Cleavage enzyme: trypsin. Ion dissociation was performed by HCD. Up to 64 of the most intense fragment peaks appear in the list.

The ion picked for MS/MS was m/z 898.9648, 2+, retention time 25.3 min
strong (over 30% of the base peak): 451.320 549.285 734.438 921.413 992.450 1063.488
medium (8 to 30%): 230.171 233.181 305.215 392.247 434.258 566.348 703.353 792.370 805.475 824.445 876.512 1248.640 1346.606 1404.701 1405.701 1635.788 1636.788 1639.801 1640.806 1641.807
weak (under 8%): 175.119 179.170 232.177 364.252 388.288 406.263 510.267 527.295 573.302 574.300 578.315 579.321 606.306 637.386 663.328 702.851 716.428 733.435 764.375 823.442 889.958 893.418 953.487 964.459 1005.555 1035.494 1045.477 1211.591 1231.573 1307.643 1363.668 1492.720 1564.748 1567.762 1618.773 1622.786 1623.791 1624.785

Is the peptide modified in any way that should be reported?
Yes, specifically a TMTpro tag on the N-terminus and a TMTpro tag on K12.

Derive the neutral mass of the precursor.
Neutral mass: 1795.915 Da; formula: (m/z − 1.00728) × 2.

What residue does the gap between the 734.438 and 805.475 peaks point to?
The spacing of 71.037 matches alanine (A), whose residue mass is 71.037.

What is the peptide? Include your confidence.
(+304.21)-EDGGEEAAPADK(+304.21) (almost certain)

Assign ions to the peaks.
305.215 cleaved tag; 406.263 a(1); 434.258 b(1); 451.320 y(1); 549.285 b(2); 566.348 y(2); 578.315 a(3); 606.306 b(3); 637.386 y(3); 663.328 b(4); 716.428 y(4)-H2O; 734.438 y(4); 764.375 a(5); 792.370 b(5); 805.475 y(5); 876.512 y(6); 889.958 precursor-H2O++; 893.418 a(6); 921.413 b(6); 964.459 a(7); 992.450 b(7); 1005.555 y(7); 1035.494 a(8); 1045.477 b(8)-H2O; 1063.488 b(8); 1231.573 b(10); 1248.640 y(10); 1346.606 b(11); 1363.668 y(11)

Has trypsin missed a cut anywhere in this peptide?
The peptide contains none.

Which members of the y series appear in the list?
y1, y2, y3, y4, y5, y6, y7, y10 and y11.

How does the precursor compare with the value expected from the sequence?
Calculated m/z 898.9615 implies an error of +3.6 ppm.

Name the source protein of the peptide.
Retinoic acid-induced protein 1 (RAI1, Q7Z5J4, Homo sapiens), residues 1790 to 1801.